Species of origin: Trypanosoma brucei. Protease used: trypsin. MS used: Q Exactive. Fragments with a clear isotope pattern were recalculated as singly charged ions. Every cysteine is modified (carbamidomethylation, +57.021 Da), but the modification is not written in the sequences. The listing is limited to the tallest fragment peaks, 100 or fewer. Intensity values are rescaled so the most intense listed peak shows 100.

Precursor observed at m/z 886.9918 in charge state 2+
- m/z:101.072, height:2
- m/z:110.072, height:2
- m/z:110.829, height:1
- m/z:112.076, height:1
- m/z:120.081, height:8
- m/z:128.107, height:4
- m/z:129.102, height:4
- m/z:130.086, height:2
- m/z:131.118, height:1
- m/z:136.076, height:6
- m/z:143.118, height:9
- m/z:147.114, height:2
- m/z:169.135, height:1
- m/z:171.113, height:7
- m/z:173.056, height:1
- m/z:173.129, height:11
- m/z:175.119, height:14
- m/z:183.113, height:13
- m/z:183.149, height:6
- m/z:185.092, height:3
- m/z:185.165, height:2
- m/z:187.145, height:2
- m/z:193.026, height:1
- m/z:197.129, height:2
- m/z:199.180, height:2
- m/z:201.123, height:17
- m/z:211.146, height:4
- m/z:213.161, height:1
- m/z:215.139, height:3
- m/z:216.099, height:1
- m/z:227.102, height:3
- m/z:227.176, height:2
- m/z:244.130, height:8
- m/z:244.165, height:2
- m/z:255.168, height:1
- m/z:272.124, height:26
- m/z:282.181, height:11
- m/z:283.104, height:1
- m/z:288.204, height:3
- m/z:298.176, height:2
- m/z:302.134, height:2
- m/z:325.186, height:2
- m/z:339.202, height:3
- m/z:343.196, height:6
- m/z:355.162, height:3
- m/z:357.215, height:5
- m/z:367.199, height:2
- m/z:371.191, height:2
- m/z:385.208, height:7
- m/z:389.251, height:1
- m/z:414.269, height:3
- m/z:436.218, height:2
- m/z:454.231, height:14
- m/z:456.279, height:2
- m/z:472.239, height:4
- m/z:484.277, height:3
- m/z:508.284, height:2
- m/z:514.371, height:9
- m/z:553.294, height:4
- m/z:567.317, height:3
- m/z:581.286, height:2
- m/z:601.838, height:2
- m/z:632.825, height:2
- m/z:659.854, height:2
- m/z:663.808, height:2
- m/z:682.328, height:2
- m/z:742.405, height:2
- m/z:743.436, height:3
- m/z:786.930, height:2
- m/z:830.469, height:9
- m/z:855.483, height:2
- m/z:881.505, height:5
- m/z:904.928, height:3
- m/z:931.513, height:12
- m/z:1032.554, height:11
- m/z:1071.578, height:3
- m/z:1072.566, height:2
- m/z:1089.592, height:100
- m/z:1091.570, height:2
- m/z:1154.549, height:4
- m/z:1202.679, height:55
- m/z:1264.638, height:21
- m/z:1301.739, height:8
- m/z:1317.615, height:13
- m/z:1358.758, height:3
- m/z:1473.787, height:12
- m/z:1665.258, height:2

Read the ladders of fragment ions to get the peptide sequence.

Precursor: m/z 886.9918; charge: 2+; neutral mass: 1771.969 Da.

y series, read from the C-terminus, beginning at water plus a proton (19.018):
y1 175.119: +156.101 = R
y2 288.204: +113.085 = L/I
y4 514.371: +226.167 = a mass that would fit L/I + L/I
y6 743.436: +229.065 = a gap, perhaps D + N
y7 830.469: +87.033 = S
y8 931.513: +101.044 = T
y9 1032.554: +101.041 = T
y10 1089.592: +57.038 = G
y11 1202.679: +113.087 = L/I
y12 1301.739: +99.060 = V
y13 1358.758: +57.019 = G
y14 1473.787: +115.029 = a mass that would fit D
Last y ion to MH+: 299.19 = unidentified residues

Series: b; read from: N-terminus; start: a proton (1.007):
b2 201.123: +200.116 = a gap, perhaps L/I + S, or T + V
b(n) 472.239: +271.116 = a gap, perhaps D + R

The complement of y 1473.787 lies 99.07 from b 201.123: V

Result: <200.116>V<115.029>GVLGTTS<229.065><226.167>LR, incomplete where a mass is shown. L is written for L/I.

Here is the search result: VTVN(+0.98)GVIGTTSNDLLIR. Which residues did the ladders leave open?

The gap of 200.116 is VT, calculated 200.116.
The gap of 115.029 is N(+0.98), calculated 115.027.
The gap of 229.065 is ND, calculated 229.070.
The gap of 226.167 is LL, calculated 226.168.
Peptide mass: 1771.968 Da (calculated).

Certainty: very high
Fragment assignments:
| m/z | ion |
|---|---|
| 143.118 | int(IG-CO) |
| 171.113 | int(IG) |
| 173.056 | int(N(+0.98)G) |
| 173.129 | a2 |
| 175.119 | y1 |
| 183.113 | b2-H2O |
| 185.165 | int(VI-CO) |
| 199.180 | int(LL-CO) |
| 201.123 | b2 |
| 213.161 | int(VI) |
| 227.176 | int(LL) |
| 272.124 | int(VN(+0.98)G) |
| 282.181 | b3-H2O |
| 288.204 | y2 |
| 371.191 | int(VN(+0.98)GV) |
| 385.208 | int(N(+0.98)GVI) |
| 454.231 | b5-H2O |
| 472.239 | b5 |
| 514.371 | y4 |
| 553.294 | b6-H2O |
| 601.838 | y11++ |
| 743.436 | y6 |
| 786.930 | y15++ |
| 830.469 | y7 |
| 931.513 | y8 |
| 1032.554 | y9 |
| 1071.578 | y10-H2O |
| 1072.566 | y10-NH3 |
| 1089.592 | y10 |
| 1202.679 | y11 |
| 1301.739 | y12 |
| 1358.758 | y13 |
| 1473.787 | y14 |